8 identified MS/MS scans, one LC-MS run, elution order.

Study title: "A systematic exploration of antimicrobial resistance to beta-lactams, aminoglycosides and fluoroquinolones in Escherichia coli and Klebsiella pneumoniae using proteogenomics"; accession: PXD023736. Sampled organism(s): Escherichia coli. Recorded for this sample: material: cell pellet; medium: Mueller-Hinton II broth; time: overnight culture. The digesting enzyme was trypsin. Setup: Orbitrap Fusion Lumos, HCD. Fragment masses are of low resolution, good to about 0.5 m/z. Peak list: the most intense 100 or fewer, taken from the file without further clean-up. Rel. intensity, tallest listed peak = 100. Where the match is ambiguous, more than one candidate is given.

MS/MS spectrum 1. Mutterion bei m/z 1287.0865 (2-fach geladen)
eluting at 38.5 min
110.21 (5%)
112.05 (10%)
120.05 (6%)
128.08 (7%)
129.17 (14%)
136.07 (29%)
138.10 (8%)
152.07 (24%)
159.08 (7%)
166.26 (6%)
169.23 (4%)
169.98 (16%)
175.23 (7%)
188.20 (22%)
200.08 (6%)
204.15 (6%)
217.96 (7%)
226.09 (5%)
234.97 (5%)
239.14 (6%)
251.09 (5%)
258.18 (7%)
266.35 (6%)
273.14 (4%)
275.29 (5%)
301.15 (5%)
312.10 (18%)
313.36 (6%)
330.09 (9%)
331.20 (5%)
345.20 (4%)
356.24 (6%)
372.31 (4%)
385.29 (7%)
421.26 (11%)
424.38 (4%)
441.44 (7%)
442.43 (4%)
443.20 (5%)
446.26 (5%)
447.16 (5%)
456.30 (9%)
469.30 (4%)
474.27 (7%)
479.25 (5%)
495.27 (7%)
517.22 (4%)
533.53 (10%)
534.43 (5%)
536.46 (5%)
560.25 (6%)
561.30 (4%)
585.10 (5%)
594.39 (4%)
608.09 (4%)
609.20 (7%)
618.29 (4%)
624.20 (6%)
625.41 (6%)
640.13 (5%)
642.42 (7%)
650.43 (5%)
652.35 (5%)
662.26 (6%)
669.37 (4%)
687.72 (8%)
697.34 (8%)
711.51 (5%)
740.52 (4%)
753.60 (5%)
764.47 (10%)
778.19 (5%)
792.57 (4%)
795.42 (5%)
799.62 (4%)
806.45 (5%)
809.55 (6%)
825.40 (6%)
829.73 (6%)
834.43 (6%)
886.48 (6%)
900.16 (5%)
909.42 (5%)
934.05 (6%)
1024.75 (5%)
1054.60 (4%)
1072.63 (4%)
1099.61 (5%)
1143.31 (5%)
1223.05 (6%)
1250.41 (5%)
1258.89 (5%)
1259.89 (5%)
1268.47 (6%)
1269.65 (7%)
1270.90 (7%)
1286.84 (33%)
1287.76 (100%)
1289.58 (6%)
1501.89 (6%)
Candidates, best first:
1) TSEELHHYYEIVWDEEQTHK: 0.90
Mods: none | Precursor mass error: +3.0 ppm | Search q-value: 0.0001 | Observed mass: 2572.158 Da
Annotated peaks:
| m/z | ion |
|---|---|
| 136.07 | imm(Y) |
| 129.17 | y1-H2O |
| 697.34 | b6 |
| 385.29 | y3 |
| 642.42 | y5 |
| 159.08 | imm(W) |
| 1501.89 | b12 |
| 1289.58 | b10 |
| 560.25 | b5 |
| 834.43 | b7 |
| 625.41 | y5-NH3 |
| 886.48 | y7 |
| 447.16 | b4 |
| 110.21 | imm(H) |
| 806.45 | a7 |
| 669.37 | a6 |
| 1072.63 | y8 |

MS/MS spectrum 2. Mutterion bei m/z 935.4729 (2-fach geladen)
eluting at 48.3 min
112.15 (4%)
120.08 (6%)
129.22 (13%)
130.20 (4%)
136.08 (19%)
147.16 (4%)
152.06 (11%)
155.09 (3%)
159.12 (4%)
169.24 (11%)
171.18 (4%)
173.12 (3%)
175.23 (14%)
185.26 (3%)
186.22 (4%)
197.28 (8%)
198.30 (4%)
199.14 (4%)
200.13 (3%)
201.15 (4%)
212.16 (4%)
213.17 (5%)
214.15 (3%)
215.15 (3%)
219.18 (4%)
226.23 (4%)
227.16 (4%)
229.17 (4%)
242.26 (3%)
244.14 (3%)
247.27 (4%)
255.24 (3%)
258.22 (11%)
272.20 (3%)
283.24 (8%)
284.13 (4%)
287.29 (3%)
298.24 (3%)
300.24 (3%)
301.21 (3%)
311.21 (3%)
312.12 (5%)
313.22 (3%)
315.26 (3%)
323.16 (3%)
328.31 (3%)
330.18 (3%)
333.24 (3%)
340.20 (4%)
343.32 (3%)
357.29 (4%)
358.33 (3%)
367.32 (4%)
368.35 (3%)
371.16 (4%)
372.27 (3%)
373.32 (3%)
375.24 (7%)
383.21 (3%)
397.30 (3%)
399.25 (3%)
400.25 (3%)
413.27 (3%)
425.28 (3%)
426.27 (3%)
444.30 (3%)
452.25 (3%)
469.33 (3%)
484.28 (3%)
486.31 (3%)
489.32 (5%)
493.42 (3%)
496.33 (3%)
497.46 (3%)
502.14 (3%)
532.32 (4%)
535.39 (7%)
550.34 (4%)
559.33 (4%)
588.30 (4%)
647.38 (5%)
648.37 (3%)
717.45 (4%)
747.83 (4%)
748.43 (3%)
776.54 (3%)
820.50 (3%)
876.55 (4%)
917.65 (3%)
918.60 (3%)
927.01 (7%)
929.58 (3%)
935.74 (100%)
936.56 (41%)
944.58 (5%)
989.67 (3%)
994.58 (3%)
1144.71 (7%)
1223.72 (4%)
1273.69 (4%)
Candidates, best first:
1) VFERDSFLASLTEAER: 0.99
Mods: none | Precursor mass error: +2.4 ppm | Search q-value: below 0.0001 | Observed mass: 1868.931 Da
Annotated peaks:
| m/z | ion |
|---|---|
| 175.23 | y1 |
| 375.24 | y3 |
| 120.08 | imm(F) |
| 647.38 | b5 |
| 357.29 | y3-H2O |
| 876.55 | y8 |
| 588.30 | y5-NH3 |
| 1223.72 | y11 |
| 219.18 | a2 |
| 229.17 | b2-H2O |
| 532.32 | b4 |
| 717.45 | b6-NH3 |
| 247.27 | b2 |
| 989.67 | y9 |
| 994.58 | b8 |

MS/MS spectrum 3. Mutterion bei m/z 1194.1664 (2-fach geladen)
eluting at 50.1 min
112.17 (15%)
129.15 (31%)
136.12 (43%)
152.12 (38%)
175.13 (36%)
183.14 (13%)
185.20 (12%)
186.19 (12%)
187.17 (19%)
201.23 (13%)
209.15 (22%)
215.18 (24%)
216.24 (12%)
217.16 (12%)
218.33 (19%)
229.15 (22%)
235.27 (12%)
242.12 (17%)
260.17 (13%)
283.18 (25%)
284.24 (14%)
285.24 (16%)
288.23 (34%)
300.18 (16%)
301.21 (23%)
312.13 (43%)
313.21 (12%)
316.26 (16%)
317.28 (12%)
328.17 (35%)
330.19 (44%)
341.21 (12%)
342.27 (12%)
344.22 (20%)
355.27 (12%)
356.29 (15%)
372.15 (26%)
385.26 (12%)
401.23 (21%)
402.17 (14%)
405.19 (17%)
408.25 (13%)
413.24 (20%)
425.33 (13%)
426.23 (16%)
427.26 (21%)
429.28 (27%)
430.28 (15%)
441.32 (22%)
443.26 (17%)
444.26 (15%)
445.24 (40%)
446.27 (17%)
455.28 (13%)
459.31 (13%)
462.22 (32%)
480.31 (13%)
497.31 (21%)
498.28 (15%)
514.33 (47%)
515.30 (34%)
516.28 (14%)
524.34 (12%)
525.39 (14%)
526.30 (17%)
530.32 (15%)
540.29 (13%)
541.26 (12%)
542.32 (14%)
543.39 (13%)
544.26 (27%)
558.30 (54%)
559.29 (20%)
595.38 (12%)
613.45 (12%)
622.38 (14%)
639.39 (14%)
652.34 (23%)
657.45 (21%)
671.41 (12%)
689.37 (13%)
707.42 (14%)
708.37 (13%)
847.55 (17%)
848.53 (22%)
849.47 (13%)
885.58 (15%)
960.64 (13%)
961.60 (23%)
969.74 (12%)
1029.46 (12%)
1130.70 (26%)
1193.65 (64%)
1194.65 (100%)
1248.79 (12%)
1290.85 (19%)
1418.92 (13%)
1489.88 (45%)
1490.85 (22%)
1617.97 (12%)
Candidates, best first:
1) ITDVEVLKAQFEEERVALVAK: 0.99
Mods: none | Precursor mass error: +3.1 ppm | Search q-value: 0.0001 | Observed mass: 2386.318 Da
Annotated peaks:
| m/z | ion |
|---|---|
| 558.30 | b5 |
| 1489.88 | y13 |
| 330.19 | b3 |
| 312.13 | b3-H2O |
| 129.15 | y1-H2O |
| 429.28 | b4 |
| 215.18 | b2 |
| 1490.85 | y13 iso1 |
| 657.45 | b6 |
| 401.23 | a4 |
| 559.29 | b5 iso1 |
| 1290.85 | y11 |
| 218.33 | y2 |
| 187.17 | a2 |
| 300.18 | y3-NH3 |
| 530.32 | a5 |
| 885.58 | y8 |
| 639.39 | b6-H2O |
| 1418.92 | y12 |
| 201.23 | y2-NH3 |
| 540.29 | b5-H2O |
| 969.74 | b9 |
| 1617.97 | y14 |
| 317.28 | y3 |

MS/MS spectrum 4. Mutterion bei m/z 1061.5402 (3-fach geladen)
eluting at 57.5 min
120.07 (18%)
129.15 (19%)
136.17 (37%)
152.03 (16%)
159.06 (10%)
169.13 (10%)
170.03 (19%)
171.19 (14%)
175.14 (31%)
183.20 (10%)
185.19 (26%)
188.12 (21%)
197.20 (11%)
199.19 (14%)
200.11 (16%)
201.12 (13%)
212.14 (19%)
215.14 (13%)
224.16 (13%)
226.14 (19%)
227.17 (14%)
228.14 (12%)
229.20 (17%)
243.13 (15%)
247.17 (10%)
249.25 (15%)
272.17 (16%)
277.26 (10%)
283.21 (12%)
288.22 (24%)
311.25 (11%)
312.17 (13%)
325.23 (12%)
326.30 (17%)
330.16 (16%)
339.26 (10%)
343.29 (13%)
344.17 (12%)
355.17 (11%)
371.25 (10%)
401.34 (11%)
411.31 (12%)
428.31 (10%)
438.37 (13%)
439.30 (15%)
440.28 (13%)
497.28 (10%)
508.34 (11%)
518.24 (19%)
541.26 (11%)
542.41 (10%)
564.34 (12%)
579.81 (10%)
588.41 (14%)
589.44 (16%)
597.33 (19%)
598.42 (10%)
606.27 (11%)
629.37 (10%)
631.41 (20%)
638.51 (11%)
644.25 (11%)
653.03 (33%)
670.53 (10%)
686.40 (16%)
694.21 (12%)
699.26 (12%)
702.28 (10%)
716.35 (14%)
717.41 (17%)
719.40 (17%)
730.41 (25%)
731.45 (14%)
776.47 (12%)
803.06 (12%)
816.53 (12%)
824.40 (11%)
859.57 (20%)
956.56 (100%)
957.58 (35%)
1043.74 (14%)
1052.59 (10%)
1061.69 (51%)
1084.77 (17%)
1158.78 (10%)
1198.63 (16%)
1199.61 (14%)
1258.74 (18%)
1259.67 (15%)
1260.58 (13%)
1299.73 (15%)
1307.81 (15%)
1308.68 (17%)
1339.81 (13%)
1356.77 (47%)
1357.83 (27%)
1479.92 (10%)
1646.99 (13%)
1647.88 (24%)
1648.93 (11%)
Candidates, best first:
1) LDTFEAEKNQQVFYIGTNQPEVLTEIR: 0.99
Mods: none | Precursor mass error: +1.8 ppm | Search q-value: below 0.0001 | Observed mass: 3181.599 Da
Annotated peaks:
| m/z | ion |
|---|---|
| 956.56 | y8 |
| 1356.77 | y12 |
| 136.17 | imm(Y) |
| 957.58 | y8 iso1 |
| 653.03 | b11²⁺ |
| 175.14 | y1 |
| 1357.83 | y12 iso1 |
| 730.41 | y6 |
| 288.22 | y2 |
| 631.41 | y5 |
| 859.57 | y7 |
| 518.24 | y4 |
| 120.07 | imm(F) |
| 229.20 | b2 |
| 330.16 | b3 |
| 1198.63 | y10 |
| 1299.73 | y11 |
| 1199.61 | y10 iso1 |
| 731.45 | y6 iso1 |
| 312.17 | b3-H2O |
| 606.27 | b5 |

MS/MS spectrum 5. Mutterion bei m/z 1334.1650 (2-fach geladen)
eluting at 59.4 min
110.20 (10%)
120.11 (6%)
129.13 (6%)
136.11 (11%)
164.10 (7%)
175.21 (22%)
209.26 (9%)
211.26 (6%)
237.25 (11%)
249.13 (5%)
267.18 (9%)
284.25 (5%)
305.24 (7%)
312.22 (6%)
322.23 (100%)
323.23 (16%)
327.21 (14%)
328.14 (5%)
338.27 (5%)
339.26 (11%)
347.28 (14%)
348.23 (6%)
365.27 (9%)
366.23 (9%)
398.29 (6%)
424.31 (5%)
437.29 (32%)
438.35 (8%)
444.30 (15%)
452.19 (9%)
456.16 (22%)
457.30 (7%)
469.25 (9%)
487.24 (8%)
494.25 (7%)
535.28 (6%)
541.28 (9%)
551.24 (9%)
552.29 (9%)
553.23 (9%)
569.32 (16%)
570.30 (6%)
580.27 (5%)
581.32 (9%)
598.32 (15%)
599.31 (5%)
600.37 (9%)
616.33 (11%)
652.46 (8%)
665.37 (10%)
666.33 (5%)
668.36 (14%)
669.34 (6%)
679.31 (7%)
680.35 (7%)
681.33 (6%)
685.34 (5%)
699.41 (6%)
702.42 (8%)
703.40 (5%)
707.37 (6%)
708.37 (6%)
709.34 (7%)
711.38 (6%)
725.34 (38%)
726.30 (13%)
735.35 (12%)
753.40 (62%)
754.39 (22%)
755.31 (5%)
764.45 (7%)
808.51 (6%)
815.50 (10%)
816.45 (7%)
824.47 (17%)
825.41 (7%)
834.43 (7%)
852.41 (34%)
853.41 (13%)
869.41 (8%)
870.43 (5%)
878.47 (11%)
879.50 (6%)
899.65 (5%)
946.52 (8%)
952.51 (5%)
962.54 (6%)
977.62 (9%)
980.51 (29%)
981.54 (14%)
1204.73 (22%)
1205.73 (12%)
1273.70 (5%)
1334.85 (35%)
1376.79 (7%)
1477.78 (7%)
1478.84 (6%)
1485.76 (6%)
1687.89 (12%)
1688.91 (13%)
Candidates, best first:
1) TAEGGAEHVQPITGDNIVNVLDDFR: 0.90
Mods: none | Precursor mass error: +8.2 ppm | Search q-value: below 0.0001 | Observed mass: 2666.315 Da
Annotated peaks:
| m/z | ion |
|---|---|
| 322.23 | y2 |
| 753.40 | b8 |
| 725.34 | a8 |
| 852.41 | b9 |
| 437.29 | y3 |
| 980.51 | b10 |
| 1204.73 | y10 |
| 754.39 | b8 iso1 |
| 175.21 | y1 |
| 824.47 | a9 |
| 598.32 | b7-H2O |
| 981.54 | b10 iso1 |
| 1688.91 | y15 iso1 |
| 853.41 | b9 iso1 |
| 1205.73 | y10 iso1 |
| 735.35 | b8-H2O |
| 1687.89 | y15 |
| 878.47 | y7 |
| 616.33 | b7 |
| 110.20 | imm(H) |
| 665.37 | y5 |
| 552.29 | y4 |
| 469.25 | b6-H2O |
| 977.62 | y8 |
| 438.35 | y3 iso1 |
| 487.24 | b6 |
| 1376.79 | y12 |
| 764.45 | y6 |
| 834.43 | b9-H2O |
| 1477.78 | y13 |
| 305.24 | y2-NH3 |
| 398.29 | b5-H2O |
| 1478.84 | y13 iso1 |
| 879.50 | y7 iso1 |
| 120.11 | imm(F) |
| 962.54 | b10-H2O |
| 535.28 | y4-NH3 |
| 1273.70 | b13-H2O |
| 952.51 | a10 |
| 666.33 | y5 iso1 |
| 284.25 | b3-H2O |

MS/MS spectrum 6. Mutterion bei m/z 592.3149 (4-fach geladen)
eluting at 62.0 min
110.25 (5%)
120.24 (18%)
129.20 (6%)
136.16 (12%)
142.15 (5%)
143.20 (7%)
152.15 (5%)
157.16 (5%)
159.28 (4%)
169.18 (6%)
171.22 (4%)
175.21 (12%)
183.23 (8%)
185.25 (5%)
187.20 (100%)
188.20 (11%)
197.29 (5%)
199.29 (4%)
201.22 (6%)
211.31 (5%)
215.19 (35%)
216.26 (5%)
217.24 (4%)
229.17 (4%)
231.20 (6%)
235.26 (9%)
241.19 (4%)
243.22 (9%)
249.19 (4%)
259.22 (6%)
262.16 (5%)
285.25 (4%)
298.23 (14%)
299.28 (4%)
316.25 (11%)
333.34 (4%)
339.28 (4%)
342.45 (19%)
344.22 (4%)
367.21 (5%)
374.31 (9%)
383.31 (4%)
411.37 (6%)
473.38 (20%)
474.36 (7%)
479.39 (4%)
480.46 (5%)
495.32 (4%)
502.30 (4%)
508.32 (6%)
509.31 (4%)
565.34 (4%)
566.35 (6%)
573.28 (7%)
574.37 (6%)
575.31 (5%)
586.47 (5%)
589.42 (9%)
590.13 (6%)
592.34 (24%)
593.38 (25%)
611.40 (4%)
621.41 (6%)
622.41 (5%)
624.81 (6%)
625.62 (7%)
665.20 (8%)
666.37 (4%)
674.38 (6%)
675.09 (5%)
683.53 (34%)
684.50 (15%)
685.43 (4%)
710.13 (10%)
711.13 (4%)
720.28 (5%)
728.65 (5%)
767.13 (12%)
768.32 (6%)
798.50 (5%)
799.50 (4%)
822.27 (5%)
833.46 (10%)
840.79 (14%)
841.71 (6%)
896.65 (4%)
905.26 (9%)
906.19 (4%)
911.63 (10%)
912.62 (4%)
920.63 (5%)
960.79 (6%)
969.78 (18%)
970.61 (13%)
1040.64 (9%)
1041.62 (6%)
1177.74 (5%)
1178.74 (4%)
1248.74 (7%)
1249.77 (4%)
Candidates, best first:
1) DVTIEEFNAVAHELDPIVAKR: 0.99
Mods: none | Precursor mass error: +1.1 ppm | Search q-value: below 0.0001 | Observed mass: 2365.230 Da
Annotated peaks:
| m/z | ion |
|---|---|
| 187.20 | a2 |
| 215.19 | b2 |
| 683.53 | y6 |
| 473.38 | y4 |
| 342.45 | y6²⁺ |
| 969.78 | y17²⁺ |
| 120.24 | imm(F) |
| 684.50 | y6 iso1 |
| 840.79 | y15²⁺ |
| 298.23 | b3-H2O |
| 767.13 | y14²⁺ |
| 175.21 | y1 |
| 316.25 | b3 |
| 911.63 | y8 |
| 833.46 | b15-H2O²⁺ |
| 710.13 | y13²⁺ |
| 374.31 | y3 |
| 905.26 | y16²⁺ |
| 1040.64 | y9 |
| 589.42 | y10²⁺ |
| 474.36 | y4 iso1 |
| 1248.74 | y11 |
| 1041.62 | y9 iso1 |
| 586.47 | y5 |
| 1177.74 | y10 |
| 157.16 | y1-H2O |
| 798.50 | y7 |
| 1249.77 | y11 iso1 |
| 285.25 | y2-H2O |
| 912.62 | y8 iso1 |
| 1178.74 | y10 iso1 |

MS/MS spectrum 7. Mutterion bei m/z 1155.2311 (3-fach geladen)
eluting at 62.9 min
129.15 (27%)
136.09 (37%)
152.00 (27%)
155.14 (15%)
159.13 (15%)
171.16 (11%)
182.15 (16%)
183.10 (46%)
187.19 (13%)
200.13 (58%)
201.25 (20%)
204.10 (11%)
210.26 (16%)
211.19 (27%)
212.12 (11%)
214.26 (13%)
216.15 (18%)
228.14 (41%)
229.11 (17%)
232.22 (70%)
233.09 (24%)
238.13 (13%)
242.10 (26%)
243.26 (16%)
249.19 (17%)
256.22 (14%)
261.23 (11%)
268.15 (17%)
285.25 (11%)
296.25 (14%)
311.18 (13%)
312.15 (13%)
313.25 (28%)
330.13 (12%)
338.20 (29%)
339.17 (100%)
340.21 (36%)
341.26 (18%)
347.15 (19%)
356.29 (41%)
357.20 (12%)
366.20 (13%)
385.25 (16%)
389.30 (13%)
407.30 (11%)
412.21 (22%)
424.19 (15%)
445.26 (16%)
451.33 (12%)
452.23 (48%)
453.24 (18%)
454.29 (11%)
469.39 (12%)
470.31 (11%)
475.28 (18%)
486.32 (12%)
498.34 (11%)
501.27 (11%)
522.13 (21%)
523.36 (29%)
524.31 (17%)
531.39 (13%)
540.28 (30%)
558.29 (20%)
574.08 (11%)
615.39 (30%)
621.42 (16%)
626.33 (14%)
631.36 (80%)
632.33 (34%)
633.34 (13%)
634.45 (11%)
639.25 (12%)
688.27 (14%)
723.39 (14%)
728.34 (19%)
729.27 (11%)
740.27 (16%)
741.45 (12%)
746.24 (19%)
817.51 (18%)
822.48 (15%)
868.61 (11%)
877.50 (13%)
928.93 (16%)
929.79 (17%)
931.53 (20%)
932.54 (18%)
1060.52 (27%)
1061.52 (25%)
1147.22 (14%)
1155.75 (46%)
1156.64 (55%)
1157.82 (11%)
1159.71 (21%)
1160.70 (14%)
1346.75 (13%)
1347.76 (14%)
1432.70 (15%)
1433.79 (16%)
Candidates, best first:
1) QVQLAVTNNDENSTYLIQSWVENADGVKDGR: 0.99
Mods: none | Precursor mass error: +1.8 ppm | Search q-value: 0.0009 | Observed mass: 3462.671 Da
Annotated peaks:
| m/z | ion |
|---|---|
| 339.17 | b3-NH3 |
| 631.36 | y6 |
| 232.22 | y2 |
| 200.13 | a2 |
| 452.23 | b4-NH3 |
| 356.29 | b3 |
| 228.14 | b2 |
| 136.09 | imm(Y) |
| 632.33 | y6 iso1 |
| 540.28 | b5 |
| 338.20 | b3-H2O |
| 1060.52 | y10 |
| 1159.71 | y11 |
| 931.53 | y9 |
| 347.15 | y3 |
| 728.34 | y7-H2O |
| 817.51 | y8 |
| 475.28 | y4 |
| 453.24 | b4-NH3 iso1 |
| 1433.79 | y13 iso1 |
| 621.42 | b6-H2O |
| 1432.70 | y13 |
| 159.13 | imm(W) |
| 723.39 | b7-NH3 |
| 1160.70 | y11 iso1 |
| 238.13 | y4²⁺ |
| 330.13 | y3-NH3 |
| 451.33 | b4-H2O |
| 357.20 | b3 iso1 |
| 729.27 | y7-H2O iso1 |

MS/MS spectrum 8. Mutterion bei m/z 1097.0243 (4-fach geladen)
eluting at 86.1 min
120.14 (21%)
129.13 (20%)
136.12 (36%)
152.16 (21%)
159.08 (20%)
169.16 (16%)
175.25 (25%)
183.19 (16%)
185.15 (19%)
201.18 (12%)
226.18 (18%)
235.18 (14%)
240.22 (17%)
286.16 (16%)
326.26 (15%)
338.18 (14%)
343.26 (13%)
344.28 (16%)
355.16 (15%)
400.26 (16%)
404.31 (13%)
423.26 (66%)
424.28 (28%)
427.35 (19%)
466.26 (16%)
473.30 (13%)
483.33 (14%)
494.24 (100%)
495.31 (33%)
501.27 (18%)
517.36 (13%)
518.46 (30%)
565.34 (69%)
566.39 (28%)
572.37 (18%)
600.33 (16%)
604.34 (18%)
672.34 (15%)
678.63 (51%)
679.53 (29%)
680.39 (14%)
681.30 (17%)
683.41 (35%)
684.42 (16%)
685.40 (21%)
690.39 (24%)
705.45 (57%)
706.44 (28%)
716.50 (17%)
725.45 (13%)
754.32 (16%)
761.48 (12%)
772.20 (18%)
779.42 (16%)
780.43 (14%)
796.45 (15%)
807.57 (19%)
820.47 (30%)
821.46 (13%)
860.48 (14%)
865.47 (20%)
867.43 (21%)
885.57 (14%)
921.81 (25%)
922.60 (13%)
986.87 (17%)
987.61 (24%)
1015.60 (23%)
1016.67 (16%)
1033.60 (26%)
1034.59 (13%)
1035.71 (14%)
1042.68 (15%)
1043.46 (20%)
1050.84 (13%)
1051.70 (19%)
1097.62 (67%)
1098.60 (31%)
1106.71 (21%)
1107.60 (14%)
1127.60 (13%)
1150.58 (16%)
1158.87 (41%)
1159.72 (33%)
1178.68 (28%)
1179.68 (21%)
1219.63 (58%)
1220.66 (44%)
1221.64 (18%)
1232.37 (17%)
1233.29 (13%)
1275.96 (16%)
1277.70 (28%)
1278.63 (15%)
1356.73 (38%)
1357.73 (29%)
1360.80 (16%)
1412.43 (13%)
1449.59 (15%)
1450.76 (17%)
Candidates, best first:
1) [Gln->pyro-Glu]-QVDPAALTVHYVTALGTDSFSQQMLDAWHGENVDTSLTQR: 0.99
Mods: cyclisation to pyroglutamate on the N-terminus | Precursor mass error: -0.6 ppm | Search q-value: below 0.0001 | Observed mass: 4384.068 Da
Annotated peaks:
| m/z | ion |
|---|---|
| 494.24 | b5 |
| 565.34 | b6 |
| 423.26 | b4 |
| 1219.63 | y11 |
| 705.45 | y6 |
| 1220.66 | y11 iso1 |
| 1158.87 | y20²⁺ |
| 1356.73 | y12 |
| 136.12 | imm(Y) |
| 495.31 | b5 iso1 |
| 820.47 | y7 |
| 1357.73 | y12 iso1 |
| 1277.70 | b12 |
| 706.44 | y6 iso1 |
| 1178.68 | b11 |
| 566.39 | b6 iso1 |
| 1033.60 | y9 |
| 175.25 | y1 |
| 1015.60 | b10 |
| 152.16 | y2²⁺ |
| 120.14 | imm(F) |
| 1179.68 | b11 iso1 |
| 159.08 | imm(W) |
| 807.57 | y14²⁺ |
| 604.34 | y5 |
| 1232.37 | y21²⁺ |
| 286.16 | y2-NH3 |
| 779.42 | b8 |
| 466.26 | a5 |
| 1016.67 | b10 iso1 |
| 183.19 | a2 |
| 1275.96 | y22²⁺ |
| 1278.63 | b12 iso1 |
| 326.26 | b3 |
| 860.48 | b9-H2O |
| 1035.71 | b20²⁺ |
| 1034.59 | y9 iso1 |
| 821.46 | y7 iso1 |
| 1412.43 | y25²⁺ |
| 725.45 | b14²⁺ |
| 517.36 | y4 |
| 404.31 | y3 |
| 761.48 | b8-H2O |